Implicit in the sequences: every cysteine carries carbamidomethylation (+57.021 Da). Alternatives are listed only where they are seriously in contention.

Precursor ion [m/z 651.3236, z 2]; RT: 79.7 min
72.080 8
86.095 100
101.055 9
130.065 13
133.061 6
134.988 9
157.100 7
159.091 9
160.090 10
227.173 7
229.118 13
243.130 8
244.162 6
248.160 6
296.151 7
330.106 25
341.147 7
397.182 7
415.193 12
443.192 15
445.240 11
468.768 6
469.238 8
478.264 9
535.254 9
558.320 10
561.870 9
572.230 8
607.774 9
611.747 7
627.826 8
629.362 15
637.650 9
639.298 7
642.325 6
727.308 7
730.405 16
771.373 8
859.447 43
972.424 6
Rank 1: (+27.99)-WDIETAINSPK
Assignment confidence: 90%
Mods: formylation on the N-terminus; Error: +2.1 ppm; Explained intensity: 61%; Protein: Nitrous-oxide reductase (nosZ, I3R9L6); Residues: 437-447; Organism: Haloferax mediterranei; Order not fixed by the main ion series: W1-D2, N8-S9, P10-K11
Fragment assignments:
86.095 Imm-L/I
159.091 Imm-W
229.118 DI internal
243.130 IE internal
244.162 y_2
330.106 b_2
415.193 a_3
443.192 b_3
445.240 y_4
478.264 y_9-NH3^2
558.320 y_5
572.230 b_4
629.362 y_6
730.405 y_7
859.447 y_8

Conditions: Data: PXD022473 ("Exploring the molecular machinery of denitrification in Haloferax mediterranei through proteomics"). Origin (species): Haloferax mediterranei ATCC 33500. Recorded for this sample: strain: R-4 (ATCC 33500); material: membrane fraction (detergent micelles); genotype: wild type; treatment: anaerobic with 50 mM nitrate (denitrifying); time: 6 days anaerobic incubation; medium: 20% salt water with 0.5% yeast extract; extract: Triton X-100 solubilised membrane proteins; method: reversed-phase peptide LC, positive ESI QTOF, Auto MS/MS. The protein sample was treated with trypsin for digestion. For these spectra the fragmentation method was CID.